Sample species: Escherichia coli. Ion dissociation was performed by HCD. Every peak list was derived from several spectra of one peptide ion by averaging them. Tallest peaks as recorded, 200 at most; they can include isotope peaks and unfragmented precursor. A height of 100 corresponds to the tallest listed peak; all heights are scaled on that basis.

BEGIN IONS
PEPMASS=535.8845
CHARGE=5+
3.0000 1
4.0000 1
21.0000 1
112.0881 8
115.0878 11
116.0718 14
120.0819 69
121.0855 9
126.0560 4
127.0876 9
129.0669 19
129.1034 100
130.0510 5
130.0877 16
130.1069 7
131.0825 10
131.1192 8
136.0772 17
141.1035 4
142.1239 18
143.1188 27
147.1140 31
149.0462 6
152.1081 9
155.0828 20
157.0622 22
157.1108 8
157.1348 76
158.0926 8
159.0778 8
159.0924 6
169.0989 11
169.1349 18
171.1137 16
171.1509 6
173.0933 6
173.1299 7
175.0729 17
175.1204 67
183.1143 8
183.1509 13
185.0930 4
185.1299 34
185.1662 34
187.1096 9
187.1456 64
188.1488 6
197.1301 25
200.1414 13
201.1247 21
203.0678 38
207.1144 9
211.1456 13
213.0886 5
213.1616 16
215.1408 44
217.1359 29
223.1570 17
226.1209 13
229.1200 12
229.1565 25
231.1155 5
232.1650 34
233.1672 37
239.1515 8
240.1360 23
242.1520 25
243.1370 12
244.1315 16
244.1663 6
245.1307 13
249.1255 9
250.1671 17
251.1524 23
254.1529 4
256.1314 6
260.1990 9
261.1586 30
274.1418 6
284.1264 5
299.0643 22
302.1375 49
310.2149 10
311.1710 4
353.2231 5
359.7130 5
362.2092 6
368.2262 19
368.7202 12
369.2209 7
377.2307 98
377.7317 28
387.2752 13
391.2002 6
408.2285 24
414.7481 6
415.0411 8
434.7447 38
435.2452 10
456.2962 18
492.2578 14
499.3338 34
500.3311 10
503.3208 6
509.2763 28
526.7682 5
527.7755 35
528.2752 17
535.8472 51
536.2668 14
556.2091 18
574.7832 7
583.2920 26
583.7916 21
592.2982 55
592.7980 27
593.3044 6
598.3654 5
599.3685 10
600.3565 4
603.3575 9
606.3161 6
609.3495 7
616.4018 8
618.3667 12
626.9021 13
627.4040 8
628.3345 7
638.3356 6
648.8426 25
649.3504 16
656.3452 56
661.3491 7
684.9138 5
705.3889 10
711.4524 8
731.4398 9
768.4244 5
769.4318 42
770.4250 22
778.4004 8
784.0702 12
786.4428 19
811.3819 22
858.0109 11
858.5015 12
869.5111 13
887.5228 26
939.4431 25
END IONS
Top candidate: LTIQVRPPMDDLLEADDHTIARR [99%]
Molecular formula: C114H191N35O37S; Share of listed intensity explained: 28%; Protein: Lipid A biosynthesis myristoyltransferase (lpxM, P24205); Location: 258-280; Stretches of unproven order: L1-T2, I3-R6, P7-D11, T19-R22
Peak annotations: immonium R-NH3 112.09, y1-H2O 157.11, y1-NH3 158.09, y1 175.12, a2 187.15, a2 iso1 188.15, b2-H2O 197.13, b2 215.14, b3-H2O 310.21, y6-H2O(2+) 368.23, y6-NH3(2+) 368.72, y6-NH3(2+) iso1 369.22, y6(2+) 377.23, y6(2+) iso1 377.73, y7(2+) 434.74, y7(2+) iso1 435.25, y8(2+) 492.26, y9(2+) 527.78, y9(2+) iso1 528.28, internal-PPMDD 556.21, y10-H2O(2+) 583.29, y10-H2O(2+) iso1 583.79, y10(2+) 592.30, y10(2+) iso1 592.80, y10(2+) iso2 593.30, y5-NH3 599.37, y5 616.40, y11(2+) 648.84, y11(2+) iso1 649.35, y12(2+) 705.39, b6 711.45